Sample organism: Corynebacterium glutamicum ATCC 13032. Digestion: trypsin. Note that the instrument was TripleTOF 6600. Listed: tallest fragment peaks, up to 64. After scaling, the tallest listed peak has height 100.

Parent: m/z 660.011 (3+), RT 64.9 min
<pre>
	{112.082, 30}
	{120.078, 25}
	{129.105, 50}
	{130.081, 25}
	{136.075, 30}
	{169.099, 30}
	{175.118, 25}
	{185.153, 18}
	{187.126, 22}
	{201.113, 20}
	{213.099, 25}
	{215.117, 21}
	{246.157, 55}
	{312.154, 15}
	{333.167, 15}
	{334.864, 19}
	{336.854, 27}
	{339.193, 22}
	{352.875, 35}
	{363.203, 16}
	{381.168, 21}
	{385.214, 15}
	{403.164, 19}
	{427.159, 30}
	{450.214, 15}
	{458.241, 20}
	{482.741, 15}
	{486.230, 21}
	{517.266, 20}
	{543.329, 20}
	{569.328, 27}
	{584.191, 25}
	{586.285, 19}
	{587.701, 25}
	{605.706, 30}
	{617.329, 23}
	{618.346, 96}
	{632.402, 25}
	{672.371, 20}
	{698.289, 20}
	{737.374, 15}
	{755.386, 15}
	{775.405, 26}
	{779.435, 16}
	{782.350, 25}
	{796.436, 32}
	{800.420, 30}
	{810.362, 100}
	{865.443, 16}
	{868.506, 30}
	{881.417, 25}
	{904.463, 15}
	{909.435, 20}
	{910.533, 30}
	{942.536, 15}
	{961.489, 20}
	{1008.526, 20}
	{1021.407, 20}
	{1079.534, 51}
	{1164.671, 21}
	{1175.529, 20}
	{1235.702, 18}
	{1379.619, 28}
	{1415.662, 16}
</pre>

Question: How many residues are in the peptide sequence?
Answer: 18 amino acid residues.

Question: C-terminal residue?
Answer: That is arginine (R).

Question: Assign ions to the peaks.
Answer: 175.118 y1+, 246.157 y2+, 458.241 y4+, 586.285 y5+, 800.420 y7+, 775.405 y14++, 810.362 b7+, 909.435 b8+, 1079.534 b10+

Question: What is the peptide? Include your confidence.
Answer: LIDSDHEVVAVLTQPDAR
How sure: confident, 99%